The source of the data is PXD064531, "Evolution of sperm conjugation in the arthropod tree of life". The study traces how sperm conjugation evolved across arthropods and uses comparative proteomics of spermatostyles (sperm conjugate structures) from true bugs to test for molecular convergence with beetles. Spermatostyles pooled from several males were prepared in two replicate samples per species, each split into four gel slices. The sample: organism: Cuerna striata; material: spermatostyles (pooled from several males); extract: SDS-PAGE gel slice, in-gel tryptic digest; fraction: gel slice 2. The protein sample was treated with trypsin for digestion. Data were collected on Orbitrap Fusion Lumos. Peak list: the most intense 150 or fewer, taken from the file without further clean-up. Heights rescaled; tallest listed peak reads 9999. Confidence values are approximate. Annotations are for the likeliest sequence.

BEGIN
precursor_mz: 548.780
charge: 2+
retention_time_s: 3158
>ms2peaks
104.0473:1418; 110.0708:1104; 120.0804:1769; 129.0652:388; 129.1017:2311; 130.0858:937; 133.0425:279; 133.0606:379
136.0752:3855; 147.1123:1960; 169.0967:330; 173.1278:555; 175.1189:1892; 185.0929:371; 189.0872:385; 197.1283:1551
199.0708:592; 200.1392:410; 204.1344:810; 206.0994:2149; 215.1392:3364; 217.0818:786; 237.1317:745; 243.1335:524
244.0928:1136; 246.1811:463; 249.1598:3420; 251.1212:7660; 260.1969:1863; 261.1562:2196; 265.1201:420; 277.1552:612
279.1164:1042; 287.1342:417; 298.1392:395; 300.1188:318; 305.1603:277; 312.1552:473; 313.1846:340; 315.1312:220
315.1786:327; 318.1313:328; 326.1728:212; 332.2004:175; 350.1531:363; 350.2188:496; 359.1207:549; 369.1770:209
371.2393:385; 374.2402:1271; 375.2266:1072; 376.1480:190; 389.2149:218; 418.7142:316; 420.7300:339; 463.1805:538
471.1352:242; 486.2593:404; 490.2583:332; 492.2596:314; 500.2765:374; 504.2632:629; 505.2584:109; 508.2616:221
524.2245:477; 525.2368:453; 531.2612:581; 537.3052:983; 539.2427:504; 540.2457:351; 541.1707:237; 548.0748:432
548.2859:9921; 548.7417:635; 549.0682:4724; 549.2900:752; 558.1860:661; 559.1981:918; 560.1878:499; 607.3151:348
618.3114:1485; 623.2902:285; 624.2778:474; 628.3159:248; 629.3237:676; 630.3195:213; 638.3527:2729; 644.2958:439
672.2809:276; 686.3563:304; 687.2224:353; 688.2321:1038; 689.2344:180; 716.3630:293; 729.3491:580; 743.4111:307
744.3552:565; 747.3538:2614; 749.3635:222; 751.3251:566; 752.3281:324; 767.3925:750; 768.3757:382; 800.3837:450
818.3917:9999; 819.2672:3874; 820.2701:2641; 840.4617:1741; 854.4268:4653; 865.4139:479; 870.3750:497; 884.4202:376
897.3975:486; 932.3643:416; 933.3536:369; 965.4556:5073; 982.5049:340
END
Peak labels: y1 +K = 147.11, y2 +G = 204.13, y3 +G = 261.16, y4 +L = 374.24, y5 +Y = 537.31, y6 +T = 638.35, y7 +E = 767.39, y8 +S = 854.43, b2 +EI = 243.13, y1-H2O = 129.10, y1-NH3 = 130.09, y8-H2O 2+ = 418.71, b3-H2O = 312.16, b7-H2O = 818.39, a2 = 215.14, internal SET-H2O = 300.12, internal SET = 318.13, imm. Y = 136.08
Best hit: EISETYLGGK (99%)
Mods: none
Calculated monoisotopic mass: 1095.5448 Da
Share of listed intensity explained: 29%
Bond coverage: 8 of 9
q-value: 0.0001
Precursor neutral mass: 1095.545 Da
Likely interfering peptide: MFAENEDLK/2 at m/z 548.75, with y2 = 260.20, b2 = 279.12, b3 = 350.15, y3 = 375.23, y4 = 504.26, y5 = 618.31, y6 = 747.35, y8 = 965.46